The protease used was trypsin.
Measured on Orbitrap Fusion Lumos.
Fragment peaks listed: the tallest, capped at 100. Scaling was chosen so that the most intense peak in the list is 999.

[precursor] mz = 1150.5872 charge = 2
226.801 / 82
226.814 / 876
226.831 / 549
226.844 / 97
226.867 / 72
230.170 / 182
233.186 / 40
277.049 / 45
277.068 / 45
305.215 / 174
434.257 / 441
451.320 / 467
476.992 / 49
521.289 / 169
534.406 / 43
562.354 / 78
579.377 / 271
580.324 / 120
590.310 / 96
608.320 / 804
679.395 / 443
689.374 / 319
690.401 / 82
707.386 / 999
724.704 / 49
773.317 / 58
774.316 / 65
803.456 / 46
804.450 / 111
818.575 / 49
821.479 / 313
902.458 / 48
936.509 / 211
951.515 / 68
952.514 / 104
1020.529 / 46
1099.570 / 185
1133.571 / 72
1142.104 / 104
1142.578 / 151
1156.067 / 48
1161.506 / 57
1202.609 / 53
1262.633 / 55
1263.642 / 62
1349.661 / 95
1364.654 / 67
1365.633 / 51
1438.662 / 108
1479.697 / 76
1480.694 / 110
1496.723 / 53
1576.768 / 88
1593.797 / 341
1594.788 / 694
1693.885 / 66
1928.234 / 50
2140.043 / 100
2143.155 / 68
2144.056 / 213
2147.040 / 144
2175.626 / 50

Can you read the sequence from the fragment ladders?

At charge 2+, a precursor m/z of 1150.5872 gives a neutral mass of 2299.160 Da.

Series: y; read from: C-terminus; start: water plus a proton (19.018):
y1 451.320: +432.302 = K(+304.21)
y2 579.377: +128.057 = Q
y4 821.479: +242.102 = a gap that could be N + Q
y5 936.509: +115.030 = D
y6 1099.570: +163.061 = Y
y7 1262.633: +163.063 = Y
y8 1349.661: +87.028 = S
y9 1496.723: +147.062 = F
Spacing between the final y ion and MH+: 803.44 = a stretch that the mass alone does not identify

b series | from N-terminus | start H+ (1.007):
b1 434.257: +433.250 = E with the terminal +304.21
b2 521.289: +87.032 = S
b3 608.320: +87.031 = S
b4 707.386: +99.066 = V
b5 804.450: +97.064 = P
b6 951.515: +147.065 = F
b? 1479.697: +528.182 = a stretch that the mass alone does not identify

Sequence with mass gaps: [TMTpro]-ESSVPFSYYD<242.102>QK[TMTpro].

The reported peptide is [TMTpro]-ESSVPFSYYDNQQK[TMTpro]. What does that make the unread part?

Gap 242.102 -> NQ (242.102)
Its calculated mass is 2299.162 Da, and the precursor gives 2299.160.

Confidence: firm, 99%
Fragment assignments:
305.215 → whole tag
434.257 → b1
451.320 → y1
521.289 → b2
562.354 → y2-NH3
579.377 → y2
580.324 → a3
590.310 → b3-H2O
608.320 → b3
679.395 → a4
689.374 → b4-H2O
707.386 → b4
773.317 → internal PFSYYD
804.450 → b5
821.479 → y4
936.509 → y5
951.515 → b6
1020.529 → b7-H2O
1099.570 → y6
1262.633 → y7
1263.642 → y7 isotope
1349.661 → y8
1479.697 → b10
1480.694 → b10 isotope
1496.723 → y9
1576.768 → y10-NH3
1593.797 → y10